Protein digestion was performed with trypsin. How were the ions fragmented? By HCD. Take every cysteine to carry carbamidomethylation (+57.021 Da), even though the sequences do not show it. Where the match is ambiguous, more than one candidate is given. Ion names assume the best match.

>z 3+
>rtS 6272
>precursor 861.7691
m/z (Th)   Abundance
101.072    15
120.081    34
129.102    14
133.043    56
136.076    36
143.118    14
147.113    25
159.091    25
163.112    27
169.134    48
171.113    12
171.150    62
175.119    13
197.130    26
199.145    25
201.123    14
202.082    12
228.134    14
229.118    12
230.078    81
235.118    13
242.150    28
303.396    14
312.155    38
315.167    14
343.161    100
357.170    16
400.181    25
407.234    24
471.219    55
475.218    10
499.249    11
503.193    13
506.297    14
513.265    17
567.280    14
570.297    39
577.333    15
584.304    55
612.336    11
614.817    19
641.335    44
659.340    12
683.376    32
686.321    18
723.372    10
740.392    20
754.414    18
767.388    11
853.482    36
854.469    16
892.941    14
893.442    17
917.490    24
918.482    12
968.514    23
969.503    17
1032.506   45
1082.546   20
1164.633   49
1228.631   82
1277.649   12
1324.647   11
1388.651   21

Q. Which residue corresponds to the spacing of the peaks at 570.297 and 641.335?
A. Gap: 71.038 | Match: alanine (A) | Residue mass: 71.037

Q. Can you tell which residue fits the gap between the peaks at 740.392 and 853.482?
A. Gap of 113.090 observed, consistent with residue mass 113.084 for leucine or isoleucine (L/I).

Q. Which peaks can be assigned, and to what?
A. y1 147.113 | y3 407.234 | y4 570.297 | y5 641.335 | y6 754.414 | y7 917.490 | y8 1032.506 | y10 1228.631 | y10 2+ 614.817 | y11 1388.651 | b2 230.078 | b3 343.161 | b4 471.219 | b5 584.304 | b6 683.376 | b7 740.392 | b8 853.482 | b10 1082.546 | y1-H2O 129.102 | y4-CH4SO 506.297 | y5-CH4SO 577.333 | y8-CH4SO 968.514 | y10-CH4SO 1164.633 | y11-NH3 2+ 686.321 | b5-NH3 567.280 | b7-NH3 723.372 | a2 202.082 | a3 315.167 | internal GI-CO 143.118 | internal PV-CO 169.134 | internal GI 171.113 | internal PV 197.130 | internal DI-CO 201.123 | internal IN 228.134 | internal DI 229.118 | internal IQ 242.150 | internal PVD 312.155 | internal GIND 400.181 | internal PVDY 475.218 | internal NDLC 503.193 | internal PVDYLA 659.340 | imm(Q) 101.072 | imm(C(cam)) 133.043 | imm(Y) 136.076

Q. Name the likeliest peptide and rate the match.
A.
  NDIQIVGINDLCPVDYLAYM(ox)LK 99%